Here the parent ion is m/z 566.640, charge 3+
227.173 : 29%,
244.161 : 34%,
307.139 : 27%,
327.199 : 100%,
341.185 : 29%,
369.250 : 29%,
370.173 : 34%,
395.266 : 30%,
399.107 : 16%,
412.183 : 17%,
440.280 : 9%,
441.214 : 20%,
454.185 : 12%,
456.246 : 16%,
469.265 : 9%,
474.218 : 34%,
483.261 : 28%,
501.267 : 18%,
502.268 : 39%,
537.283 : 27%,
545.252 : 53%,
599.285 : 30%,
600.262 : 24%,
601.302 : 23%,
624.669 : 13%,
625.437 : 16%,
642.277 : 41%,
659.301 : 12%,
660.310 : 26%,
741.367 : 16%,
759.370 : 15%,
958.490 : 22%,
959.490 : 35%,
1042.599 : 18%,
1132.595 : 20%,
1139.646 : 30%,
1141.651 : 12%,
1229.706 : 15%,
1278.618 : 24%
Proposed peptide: AALLAASAASLVNADDPK
Posterior probability: 90%
Calculated monoisotopic mass: 1696.8996 Da | Matched intensity: 33% | Bonds covered: 6 of 17 | Source protein: HemY domain membrane protein (CCNA_00073, A0A0H3C3P8) | Protein positions: 229-246 | Observed mass: 1696.898 Da
Explained peaks: [(327.20, "internal LVN"), (545.25, "y5"), (642.28, "y6-NH3"), (474.22, "y4"), (341.19, "y3-H2O"), (369.25, "b4"), (958.49, "y9"), (659.30, "y6"), (440.28, "b5")]

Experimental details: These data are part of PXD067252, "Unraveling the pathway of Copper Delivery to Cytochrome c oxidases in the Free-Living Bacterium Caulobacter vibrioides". Source species: Caulobacter vibrioides NA1000. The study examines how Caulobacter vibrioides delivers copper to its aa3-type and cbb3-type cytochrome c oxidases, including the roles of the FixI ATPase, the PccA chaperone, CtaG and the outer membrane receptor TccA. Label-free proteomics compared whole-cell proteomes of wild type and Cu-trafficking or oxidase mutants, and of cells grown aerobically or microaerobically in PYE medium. Proteolytic enzyme: trypsin. The instrument in this experiment was timsTOF Pro.